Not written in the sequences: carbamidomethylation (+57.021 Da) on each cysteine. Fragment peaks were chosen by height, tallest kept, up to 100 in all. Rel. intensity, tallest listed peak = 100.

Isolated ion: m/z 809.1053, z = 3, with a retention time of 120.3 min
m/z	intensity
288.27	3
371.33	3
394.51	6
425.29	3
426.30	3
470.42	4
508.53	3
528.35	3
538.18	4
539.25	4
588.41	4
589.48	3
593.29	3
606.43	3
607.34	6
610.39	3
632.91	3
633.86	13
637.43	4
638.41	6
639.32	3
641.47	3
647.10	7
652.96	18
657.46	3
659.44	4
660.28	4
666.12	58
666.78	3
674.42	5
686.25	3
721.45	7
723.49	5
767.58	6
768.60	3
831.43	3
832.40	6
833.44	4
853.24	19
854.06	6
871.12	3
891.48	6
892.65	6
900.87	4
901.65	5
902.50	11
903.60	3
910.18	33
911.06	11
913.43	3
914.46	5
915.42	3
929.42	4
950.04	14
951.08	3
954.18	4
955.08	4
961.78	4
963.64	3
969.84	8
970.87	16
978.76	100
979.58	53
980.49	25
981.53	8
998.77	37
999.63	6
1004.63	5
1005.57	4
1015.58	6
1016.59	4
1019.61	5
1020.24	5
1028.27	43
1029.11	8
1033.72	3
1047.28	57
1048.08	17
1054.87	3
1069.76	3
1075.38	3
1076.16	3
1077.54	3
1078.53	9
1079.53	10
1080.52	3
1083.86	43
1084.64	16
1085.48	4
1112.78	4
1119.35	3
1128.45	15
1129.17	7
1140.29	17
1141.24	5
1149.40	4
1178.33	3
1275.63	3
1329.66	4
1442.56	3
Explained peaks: y5 (674.42), y7 +DI (902.50), y8 +L (1015.58), y14++ (853.24), y15++ +N (910.18), y16++ +H (978.76), y16+++ (652.96), y17++ +V (1028.27), y19++ +SL (1128.45), b5 (470.42), b6 +H (607.34), b7 +N (721.45), b9 +GI (891.48), b10 +I (1004.63), b19++ (1083.86), b20++ +L (1140.29), y16-H2O++ or y16-NH3++ (969.84), y7 M+1 (903.60), b10 M+1 (1005.57), y8 M+1 (1016.59)
Putative IDs:
1) GISLVHNGIIENYLDIREELK (confident, 99%)
PTMs: none
Molecular formula: C108H177N29O34
Matched intensity: 37%
Cleavages seen: 12 of 20
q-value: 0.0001
Protein match: Glutamine--fructose-6-phosphate aminotransferase [isomerizing] (glmS, A0A1Z3N4T2)
Position in protein: 92-112
Residues the ladder does not order: G1-I2, S3-L4, G8-I9, E11-Y13, D15-I16, R17-E19

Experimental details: The sample: organism: Bdellovibrio bacteriovorus; material: cells; extract: sucrose gradient top fraction (soluble cytosolic proteins); method: LTQ Orbitrap Velos, CID, 120 min stepped gradient. The peptides come from proteins digested with trypsin. How were the ions fragmented? By CID. Fragment tolerance: 0.5 m/z.